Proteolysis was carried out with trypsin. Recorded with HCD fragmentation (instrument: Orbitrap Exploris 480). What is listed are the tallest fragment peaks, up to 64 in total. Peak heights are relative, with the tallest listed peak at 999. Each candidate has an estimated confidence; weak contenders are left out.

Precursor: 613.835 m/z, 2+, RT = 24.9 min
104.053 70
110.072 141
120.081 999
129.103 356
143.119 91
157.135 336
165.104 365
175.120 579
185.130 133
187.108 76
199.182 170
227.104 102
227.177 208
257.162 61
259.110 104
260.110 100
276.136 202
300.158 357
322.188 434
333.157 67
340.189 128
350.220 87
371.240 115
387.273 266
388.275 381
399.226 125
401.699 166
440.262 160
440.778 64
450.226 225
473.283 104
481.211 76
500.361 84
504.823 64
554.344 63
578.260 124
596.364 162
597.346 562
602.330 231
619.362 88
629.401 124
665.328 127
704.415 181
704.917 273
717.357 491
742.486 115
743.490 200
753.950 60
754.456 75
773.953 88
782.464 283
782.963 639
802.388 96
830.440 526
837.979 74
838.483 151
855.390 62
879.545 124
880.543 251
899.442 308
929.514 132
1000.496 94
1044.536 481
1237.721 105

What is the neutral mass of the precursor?
Using (m/z − 1.00728) × 2, the mass is 1225.655 Da.

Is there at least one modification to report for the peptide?
No modification to report.

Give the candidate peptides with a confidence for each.
- LLTPHDIDFR (99%)

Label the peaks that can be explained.
175.120 is y1, 322.188 is y2, 665.328 is y5, 802.388 is y6, 401.699 is y6++, 899.442 is y7, 450.226 is y7++, 1000.496 is y8, 227.177 is b2, 199.182 is a2, 578.260 is internal PHDID, 110.072 is immonium H, 120.081 is immonium F

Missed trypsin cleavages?
There are none.